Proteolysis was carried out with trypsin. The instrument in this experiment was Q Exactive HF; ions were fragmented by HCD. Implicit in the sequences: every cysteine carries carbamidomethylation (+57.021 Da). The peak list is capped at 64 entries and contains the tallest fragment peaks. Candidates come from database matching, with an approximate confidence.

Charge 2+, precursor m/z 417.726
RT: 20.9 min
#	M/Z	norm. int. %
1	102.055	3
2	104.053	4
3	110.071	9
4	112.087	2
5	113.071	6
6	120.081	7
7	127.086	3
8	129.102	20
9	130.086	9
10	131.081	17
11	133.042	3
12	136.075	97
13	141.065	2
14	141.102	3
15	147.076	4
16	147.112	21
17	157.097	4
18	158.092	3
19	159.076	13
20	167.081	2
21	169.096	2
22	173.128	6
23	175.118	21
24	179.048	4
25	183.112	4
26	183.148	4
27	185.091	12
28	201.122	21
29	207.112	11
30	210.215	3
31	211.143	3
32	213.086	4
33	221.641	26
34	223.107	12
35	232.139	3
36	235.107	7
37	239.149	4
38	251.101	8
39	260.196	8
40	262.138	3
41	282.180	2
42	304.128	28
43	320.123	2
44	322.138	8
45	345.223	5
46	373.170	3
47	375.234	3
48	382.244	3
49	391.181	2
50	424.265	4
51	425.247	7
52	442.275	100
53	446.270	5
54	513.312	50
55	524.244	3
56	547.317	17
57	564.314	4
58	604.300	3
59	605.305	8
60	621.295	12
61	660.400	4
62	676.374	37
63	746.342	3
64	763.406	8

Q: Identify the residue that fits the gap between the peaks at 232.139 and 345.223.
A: A residue mass of 113.084, that of leucine or isoleucine (L/I), matches the observed gap of 113.084.

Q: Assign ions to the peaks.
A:
* 175.118 = y1
* 232.139 = y2
* 345.223 = y3
* 442.275 = y4
* 221.641 = y4 2+
* 513.312 = y5
* 676.374 = y6
* 763.406 = y7
* 159.076 = b2
* 322.138 = b3
* 158.092 = y1-NH3
* 424.265 = y4-H2O
* 425.247 = y4-NH3
* 141.065 = b2-H2O
* 304.128 = b3-H2O
* 131.081 = a2
* 141.102 = internal AP-CO
* 169.096 = internal AP
* 183.148 = internal PL-CO
* 207.112 = internal YA-CO
* 211.143 = internal PL
* 223.107 = internal SY-CO
* 235.107 = internal YA
* 251.101 = internal SY
* 282.180 = internal APL
* 112.087 = imm R-NH3
* 136.075 = imm Y

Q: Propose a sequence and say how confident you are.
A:
  ASYAPLGR	confident

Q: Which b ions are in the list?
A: b2 and b3.

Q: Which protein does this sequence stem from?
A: Elongation factor 1-alpha (LOC116294151, A0A6P8HMH9, Actinia tenebrosa), residues 425 to 432.

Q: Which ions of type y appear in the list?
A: y1, y2, y3, y4, y5, y6 and y7.

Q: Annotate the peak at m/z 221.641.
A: The signal at m/z 221.641 corresponds to y4 2+, namely the last 4 residues (PLGR), charge 2+.